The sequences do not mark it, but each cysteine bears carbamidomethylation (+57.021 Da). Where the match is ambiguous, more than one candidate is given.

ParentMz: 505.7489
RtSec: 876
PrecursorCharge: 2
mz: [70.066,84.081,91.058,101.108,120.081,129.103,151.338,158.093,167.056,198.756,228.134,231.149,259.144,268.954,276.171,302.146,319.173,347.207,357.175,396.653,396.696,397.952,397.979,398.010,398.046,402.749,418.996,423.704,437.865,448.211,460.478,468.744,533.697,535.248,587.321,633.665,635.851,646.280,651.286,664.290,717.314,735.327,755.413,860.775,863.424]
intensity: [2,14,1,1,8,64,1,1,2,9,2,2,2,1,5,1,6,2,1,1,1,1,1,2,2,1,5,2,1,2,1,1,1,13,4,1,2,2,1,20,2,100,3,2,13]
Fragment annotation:
y3 +SGR: 319.173
y4 +E: 448.211
y5 +S: 535.248
y6 +E: 664.290
y7 +A: 735.327
y8 +K: 863.424
b2 +FK: 276.171
b3 +A: 347.207
y1-17: 158.093
y3-17: 302.146
y6-18: 646.280
y7-18: 717.314
y8-17^2: 423.704
b2-17: 259.144
immonium K-17: 84.081
immonium K: 101.108
immonium F: 120.081
Putative peptide: FKAESESGR - 0.99
PTMs: none; Mass error: +0.4 ppm; Share of listed intensity explained: 62%; Bonds covered: 6 of 8

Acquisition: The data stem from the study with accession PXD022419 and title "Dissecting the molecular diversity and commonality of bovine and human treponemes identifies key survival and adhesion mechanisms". Enzyme used for proteolysis: trypsin. Analysis was carried out on Q Exactive.